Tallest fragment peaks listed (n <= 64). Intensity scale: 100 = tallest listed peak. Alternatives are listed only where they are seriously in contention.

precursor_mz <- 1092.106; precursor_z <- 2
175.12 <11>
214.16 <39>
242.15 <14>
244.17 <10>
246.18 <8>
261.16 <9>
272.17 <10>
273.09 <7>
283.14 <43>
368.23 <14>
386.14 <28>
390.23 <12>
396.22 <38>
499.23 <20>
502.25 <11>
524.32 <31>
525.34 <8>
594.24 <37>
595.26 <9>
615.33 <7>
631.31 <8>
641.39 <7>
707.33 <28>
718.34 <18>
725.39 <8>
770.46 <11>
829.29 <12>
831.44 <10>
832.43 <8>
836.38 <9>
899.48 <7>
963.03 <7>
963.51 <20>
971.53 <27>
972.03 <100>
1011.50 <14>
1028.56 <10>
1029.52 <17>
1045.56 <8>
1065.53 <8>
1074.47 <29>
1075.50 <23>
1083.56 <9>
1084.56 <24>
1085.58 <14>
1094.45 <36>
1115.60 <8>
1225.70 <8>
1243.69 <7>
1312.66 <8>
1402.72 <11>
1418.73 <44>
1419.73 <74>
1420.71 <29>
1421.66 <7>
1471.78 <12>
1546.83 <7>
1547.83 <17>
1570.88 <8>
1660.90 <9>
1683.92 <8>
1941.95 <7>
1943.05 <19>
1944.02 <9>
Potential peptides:
  (cam)-ALPGQLKPFETLLSQNQGGK (prob. 0.40)
Neutral mass: 2182.197 Da
What each peak is: 214.16: a2+ | 242.15: b2+ | 261.16: y3+ | 283.14: int. PGQ | 368.23: a4+ | 396.22: b4+ | 524.32: int. PGQLK | 631.31: y6+ | 718.34: y7+ | 831.44: y8+ | 963.03: y18-NH3++ | 971.53: y18++ | 1045.56: y10+ | 1418.73: y13+ | 1419.73: y13+ isotope | 1546.83: y14+

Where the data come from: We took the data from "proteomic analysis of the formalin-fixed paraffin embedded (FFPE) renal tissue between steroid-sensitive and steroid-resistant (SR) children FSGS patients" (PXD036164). The sample was sourced from Homo sapiens. Conditions of this sample: material: kidney biopsy, formalin-fixed paraffin-embedded; clinical group: focal segmental glomerulosclerosis (children). The proteins underwent trypsin digestion. Instrument: Q Exactive HF; fragmentation: HCD.